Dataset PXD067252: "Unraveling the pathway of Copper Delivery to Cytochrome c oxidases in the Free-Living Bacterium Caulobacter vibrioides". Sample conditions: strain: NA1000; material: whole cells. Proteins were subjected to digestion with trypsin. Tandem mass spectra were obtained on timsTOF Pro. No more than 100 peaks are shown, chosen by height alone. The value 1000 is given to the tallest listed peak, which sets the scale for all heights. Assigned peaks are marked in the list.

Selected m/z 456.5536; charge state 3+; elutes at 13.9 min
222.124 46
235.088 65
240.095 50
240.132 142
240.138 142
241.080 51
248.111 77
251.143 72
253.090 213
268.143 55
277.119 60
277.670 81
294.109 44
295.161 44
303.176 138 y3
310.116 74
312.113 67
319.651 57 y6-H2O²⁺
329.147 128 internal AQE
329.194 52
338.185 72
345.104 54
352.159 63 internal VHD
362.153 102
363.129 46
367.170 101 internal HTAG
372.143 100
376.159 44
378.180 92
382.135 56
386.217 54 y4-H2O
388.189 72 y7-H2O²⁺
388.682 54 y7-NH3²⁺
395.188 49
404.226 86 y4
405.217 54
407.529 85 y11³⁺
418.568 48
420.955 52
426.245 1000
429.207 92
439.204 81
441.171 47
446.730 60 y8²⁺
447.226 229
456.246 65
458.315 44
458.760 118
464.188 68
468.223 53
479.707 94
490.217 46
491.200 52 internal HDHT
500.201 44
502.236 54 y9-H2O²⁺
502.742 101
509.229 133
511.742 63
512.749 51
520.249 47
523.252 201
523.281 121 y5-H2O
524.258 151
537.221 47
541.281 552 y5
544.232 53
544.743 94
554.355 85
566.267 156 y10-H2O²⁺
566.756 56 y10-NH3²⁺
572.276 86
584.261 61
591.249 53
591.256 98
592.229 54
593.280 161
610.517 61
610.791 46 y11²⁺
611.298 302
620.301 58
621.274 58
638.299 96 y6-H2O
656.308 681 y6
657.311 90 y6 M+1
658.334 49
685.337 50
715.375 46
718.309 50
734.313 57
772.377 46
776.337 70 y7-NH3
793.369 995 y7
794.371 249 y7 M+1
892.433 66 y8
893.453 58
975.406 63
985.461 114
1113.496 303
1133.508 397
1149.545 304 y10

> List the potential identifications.
#1 FAQEVHDHTAGR - 0.99